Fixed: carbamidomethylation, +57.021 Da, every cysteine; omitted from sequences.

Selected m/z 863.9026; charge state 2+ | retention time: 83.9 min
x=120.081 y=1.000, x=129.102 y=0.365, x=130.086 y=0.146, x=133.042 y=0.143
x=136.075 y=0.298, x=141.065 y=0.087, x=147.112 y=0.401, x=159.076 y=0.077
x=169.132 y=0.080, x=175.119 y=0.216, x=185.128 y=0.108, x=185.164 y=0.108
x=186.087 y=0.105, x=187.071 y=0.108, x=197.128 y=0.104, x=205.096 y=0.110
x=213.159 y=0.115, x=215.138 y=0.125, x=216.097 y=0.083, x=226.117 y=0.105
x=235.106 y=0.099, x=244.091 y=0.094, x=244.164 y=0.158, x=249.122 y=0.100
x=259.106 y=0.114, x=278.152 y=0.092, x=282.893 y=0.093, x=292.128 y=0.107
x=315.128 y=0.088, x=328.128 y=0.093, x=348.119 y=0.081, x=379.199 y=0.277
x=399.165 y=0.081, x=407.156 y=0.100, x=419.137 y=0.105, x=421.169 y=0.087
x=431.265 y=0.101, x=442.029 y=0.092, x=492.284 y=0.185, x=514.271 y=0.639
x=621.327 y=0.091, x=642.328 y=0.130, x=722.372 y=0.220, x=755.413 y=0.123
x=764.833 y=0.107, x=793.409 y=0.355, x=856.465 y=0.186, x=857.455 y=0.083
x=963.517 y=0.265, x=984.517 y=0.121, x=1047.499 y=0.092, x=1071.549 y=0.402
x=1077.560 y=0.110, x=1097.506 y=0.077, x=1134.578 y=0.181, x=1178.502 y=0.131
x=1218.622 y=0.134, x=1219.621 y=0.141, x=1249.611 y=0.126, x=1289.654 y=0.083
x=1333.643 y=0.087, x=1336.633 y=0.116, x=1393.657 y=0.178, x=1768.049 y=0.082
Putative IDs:
1. ADFGSN[+0.9840]GNVAATEITMK (almost certain, 99%)
Modified residues: deamidation on N6 | Molecular formula: C72H115N19O28S | Calculated mass: 1725.7880 Da | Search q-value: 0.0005 | Protein's organism: Sparus aurata
Assignments: immonium F at 120.081, y1-H2O at 129.102, y1-NH3 at 130.086, y1 at 147.112, a2 at 159.076, b2 at 187.071, y2 at 278.152, int(FGS) at 292.128, y3 at 379.199, int(DFGS) at 407.156, y4 at 492.284, y5 at 621.327, y6 at 722.372, y7 at 793.409, y9 at 963.517, y10 at 1077.560, y11 at 1134.578, y12 at 1249.611, y13 at 1336.633, y14 at 1393.657

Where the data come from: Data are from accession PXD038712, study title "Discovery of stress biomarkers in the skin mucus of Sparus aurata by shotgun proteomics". This one is from Sparus aurata. Experimental condition: material: skin mucus; treatment: hypoxia. The proteins had been digested by trypsin. The spectra were recorded on Q Exactive.